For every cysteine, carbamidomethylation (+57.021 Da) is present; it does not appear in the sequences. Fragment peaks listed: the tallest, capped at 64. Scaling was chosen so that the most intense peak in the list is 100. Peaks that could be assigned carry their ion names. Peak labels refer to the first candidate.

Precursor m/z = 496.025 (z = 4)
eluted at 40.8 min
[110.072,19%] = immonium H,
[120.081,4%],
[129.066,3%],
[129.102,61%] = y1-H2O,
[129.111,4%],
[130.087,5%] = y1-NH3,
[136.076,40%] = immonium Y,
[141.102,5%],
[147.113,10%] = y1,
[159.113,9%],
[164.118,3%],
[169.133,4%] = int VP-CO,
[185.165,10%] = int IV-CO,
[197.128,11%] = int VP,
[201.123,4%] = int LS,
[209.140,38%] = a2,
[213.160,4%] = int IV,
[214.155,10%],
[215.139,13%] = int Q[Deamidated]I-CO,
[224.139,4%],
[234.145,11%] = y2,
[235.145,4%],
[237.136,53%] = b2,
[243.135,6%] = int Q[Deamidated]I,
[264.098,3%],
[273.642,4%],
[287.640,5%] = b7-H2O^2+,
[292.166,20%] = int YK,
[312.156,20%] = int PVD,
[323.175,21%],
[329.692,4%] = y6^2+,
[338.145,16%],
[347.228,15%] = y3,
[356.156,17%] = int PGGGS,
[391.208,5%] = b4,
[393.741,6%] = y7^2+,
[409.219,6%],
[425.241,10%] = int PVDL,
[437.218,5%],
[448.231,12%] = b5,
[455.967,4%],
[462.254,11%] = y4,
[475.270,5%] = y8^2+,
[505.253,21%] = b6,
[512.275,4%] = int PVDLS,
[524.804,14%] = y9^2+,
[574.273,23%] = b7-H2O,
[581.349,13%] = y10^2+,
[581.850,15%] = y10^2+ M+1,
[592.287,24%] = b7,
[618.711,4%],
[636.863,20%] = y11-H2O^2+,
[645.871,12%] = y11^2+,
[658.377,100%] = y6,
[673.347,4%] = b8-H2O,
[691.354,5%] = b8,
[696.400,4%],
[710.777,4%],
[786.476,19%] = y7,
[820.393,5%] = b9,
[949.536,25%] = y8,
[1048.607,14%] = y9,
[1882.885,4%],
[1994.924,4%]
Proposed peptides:
#1 HVPGGGSVQ[Deamidated]IVYKPVDLSK: 99%
PTMs: deamidation on Q9 | Molecular formula: C90H145N23O27 | Theoretical neutral mass: 1980.0680 Da | Matched intensity: 85% | Cleavages seen: 15 of 18 | Species: Homo sapiens | Neutral mass: 1980.071 Da | Residues the ladder does not order: H1-V2, P3-G4, P14-V15

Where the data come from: The biological material was derived from Homo sapiens. The digesting enzyme was trypsin. The fragmentation method was HCD.